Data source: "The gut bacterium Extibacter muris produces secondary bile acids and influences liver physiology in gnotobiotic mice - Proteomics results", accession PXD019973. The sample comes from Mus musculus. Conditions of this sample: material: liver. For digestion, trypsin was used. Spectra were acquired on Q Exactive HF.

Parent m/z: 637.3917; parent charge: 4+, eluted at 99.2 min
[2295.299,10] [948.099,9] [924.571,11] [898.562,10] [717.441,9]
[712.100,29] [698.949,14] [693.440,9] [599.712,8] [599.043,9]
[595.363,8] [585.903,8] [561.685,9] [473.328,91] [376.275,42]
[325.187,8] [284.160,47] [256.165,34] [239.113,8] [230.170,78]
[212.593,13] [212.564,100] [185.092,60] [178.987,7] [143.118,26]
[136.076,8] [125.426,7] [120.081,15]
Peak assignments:
185.092 b2
230.170 tag ion
256.165 a3
284.160 b3
376.275 y1
473.328 y2
585.903 y6²⁺
599.043 y11³⁺
698.949 y8²⁺
717.441 y14³⁺
924.571 internal PELNK[+229.1629]L
First choice: [+42.0106]-AAVLQQVLERPELNK[+229.1629]LPK[+229.1629]
How sure: 90%
Elemental formula: C110[13C]8H202N28[15N]2O31
Bonds covered: 8 of 17
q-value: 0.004
Measured neutral mass: 2545.538 Da
Order not shown by the fragments: A1-A2, Q5-V7, L8-R10, P11-E12, L13-L16